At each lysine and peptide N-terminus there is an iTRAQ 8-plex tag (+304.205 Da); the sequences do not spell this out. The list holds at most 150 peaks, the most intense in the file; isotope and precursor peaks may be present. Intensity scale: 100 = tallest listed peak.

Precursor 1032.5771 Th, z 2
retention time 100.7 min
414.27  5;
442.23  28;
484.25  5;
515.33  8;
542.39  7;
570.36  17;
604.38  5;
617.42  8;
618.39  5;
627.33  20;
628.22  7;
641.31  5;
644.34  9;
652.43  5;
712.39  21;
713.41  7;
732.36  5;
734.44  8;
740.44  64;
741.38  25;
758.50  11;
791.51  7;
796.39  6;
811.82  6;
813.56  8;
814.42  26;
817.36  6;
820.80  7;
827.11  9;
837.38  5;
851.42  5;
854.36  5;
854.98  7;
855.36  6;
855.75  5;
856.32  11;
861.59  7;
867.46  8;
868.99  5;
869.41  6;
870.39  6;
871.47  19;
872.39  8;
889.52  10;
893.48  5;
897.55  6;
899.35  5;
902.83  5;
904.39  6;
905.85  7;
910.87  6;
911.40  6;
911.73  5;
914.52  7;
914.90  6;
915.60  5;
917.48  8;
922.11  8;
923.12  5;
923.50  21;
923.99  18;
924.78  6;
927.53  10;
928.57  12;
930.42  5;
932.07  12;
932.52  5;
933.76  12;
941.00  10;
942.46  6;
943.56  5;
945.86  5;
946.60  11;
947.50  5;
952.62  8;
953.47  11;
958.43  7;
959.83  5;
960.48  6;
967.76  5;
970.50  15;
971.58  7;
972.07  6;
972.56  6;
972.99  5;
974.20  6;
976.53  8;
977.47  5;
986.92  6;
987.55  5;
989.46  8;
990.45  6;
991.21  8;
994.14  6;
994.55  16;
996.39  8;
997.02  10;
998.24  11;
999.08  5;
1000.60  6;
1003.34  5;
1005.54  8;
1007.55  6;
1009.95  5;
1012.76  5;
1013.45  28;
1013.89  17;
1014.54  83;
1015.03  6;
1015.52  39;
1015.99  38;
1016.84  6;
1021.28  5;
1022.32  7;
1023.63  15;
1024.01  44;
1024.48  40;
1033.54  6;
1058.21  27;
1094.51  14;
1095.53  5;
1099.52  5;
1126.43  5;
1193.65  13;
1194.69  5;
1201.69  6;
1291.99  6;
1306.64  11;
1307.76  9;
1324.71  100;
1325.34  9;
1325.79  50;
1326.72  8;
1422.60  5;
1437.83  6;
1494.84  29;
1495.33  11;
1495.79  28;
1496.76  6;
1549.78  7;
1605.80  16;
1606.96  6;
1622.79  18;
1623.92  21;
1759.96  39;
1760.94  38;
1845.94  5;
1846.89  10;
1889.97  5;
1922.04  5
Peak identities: 515.33 [y4], 644.34 [y5], 758.50 [y6], 871.47 [y7], 970.50 [y8], 1099.52 [y9], 1324.71 [y11], 1437.83 [y12], 1494.84 [y13], 1622.79 [y14], 442.23 [b1], 570.36 [b2], 627.33 [b3], 740.44 [b4], 837.38 [b5], 1094.51 [b7], 1193.65 [b8], 1306.64 [b9], 1549.78 [b11], 1889.97 [b14], 952.62 [y8-H2O], 953.47 [y8-NH3], 1605.80 [y14-NH3], 1759.96 [b13-NH3], 414.27 [a1], 542.39 [a2], 712.39 [a4], 1024.01 [precursor-H2O 2+], 1024.48 [precursor-NH3 2+], 628.22 [b3 13C], 872.39 [y7 13C], 971.58 [y8 13C], 1095.53 [b7 13C], 1194.69 [b8 13C], 1307.76 [b9 13C], 1606.96 [y14-NH3 13C], 1623.92 [y14 13C], 1760.94 [b13-NH3 13C]
Interpretation: HQGLPQEVLNENLLR (99%)
Mods: only the fixed ones | Calculated mass: 2063.1430 Da | Intensity explained: 39% | Bond coverage: 12 of 14 | Protein match: Alpha-S1-casein (CSN1S1, P02662) | Taxon: Bos taurus

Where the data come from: The sample was sourced from Homo sapiens. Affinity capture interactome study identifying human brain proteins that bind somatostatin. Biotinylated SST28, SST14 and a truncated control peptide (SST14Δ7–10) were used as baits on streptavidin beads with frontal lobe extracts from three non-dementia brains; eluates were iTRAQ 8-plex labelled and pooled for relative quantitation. The sample: material: brain frontal lobe extract; clinical group: non-dementia postmortem; extract: streptavidin affinity capture eluate with biotinylated somatostatin peptide baits; mixed baits: SST28, SST14, SST14Δ7–10 control. The proteins underwent trypsin digestion. Setup: Orbitrap Fusion ETD, CID. Expect fragment mass errors of up to 0.5 m/z.